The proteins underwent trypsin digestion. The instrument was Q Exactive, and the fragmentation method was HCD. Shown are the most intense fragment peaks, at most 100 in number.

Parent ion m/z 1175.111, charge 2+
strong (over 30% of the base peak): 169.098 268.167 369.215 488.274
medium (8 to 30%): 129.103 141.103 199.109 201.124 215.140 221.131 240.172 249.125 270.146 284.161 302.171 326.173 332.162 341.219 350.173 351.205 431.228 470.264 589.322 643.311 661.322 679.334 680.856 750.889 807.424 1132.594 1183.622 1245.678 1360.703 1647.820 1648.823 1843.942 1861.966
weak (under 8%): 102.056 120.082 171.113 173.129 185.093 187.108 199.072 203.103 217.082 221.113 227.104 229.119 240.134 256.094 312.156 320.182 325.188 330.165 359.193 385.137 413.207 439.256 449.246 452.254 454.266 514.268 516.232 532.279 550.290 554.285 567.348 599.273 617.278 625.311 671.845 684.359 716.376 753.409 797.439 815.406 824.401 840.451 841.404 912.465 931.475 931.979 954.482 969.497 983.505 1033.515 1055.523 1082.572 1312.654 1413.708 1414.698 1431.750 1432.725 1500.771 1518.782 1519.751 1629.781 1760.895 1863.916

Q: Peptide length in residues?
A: It has 22 residues.

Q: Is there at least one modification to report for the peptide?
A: Negative.

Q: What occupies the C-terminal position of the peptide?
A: It is threonine (T).

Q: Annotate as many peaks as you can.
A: 102.056 y1-H2O, 120.082 immonium F, 141.103 internal PA-CO, 169.098 internal PA, 171.113 internal AV, 173.129 internal TV-CO, 199.072 internal SE-H2O, 199.109 internal TP, 201.124 internal TV, 203.103 y2-H2O, 215.140 internal LT, 217.082 internal SE, 221.113 y2, 221.131 a2, 227.104 internal PE, 229.119 internal EV, 249.125 b2, 268.167 internal PAV, 270.146 internal TPA, 302.171 y3-H2O, 312.156 internal VTE-H2O, 320.182 y3, 326.173 internal PEV, 330.165 internal VTE, 332.162 b3-H2O, 350.173 b3, 359.193 internal TEK, 369.215 internal TPAV, 431.228 b4-H2O, 439.256 internal PEVI, 449.246 b4, 454.266 internal KPEV, 470.264 y5-H2O, 488.274 y5, 532.279 b5-H2O, 550.290 b5, 554.285 internal PEVID, 589.322 y6, 661.322 b6-H2O, 671.845 b12-H2O++, 679.334 b6, 680.856 b12++, 716.376 b13++, 750.889 b14-H2O++, 807.424 b7, 815.406 b15-H2O++, 931.475 b17++, 931.979 b17++ isotope, 1033.515 b9, 1132.594 b10, 1245.678 b11, 1360.703 b12, 1414.698 b13-NH3, 1431.750 b13, 1500.771 b14-H2O, 1518.782 b14, 1647.820 b15, 1648.823 b15 isotope, 1760.895 b16, 1843.942 b17-H2O, 1861.966 b17

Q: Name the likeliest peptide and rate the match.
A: TFTVTEKPEVIDASELTPAVTT 99%

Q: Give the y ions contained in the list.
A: y2, y3, y5 and y6.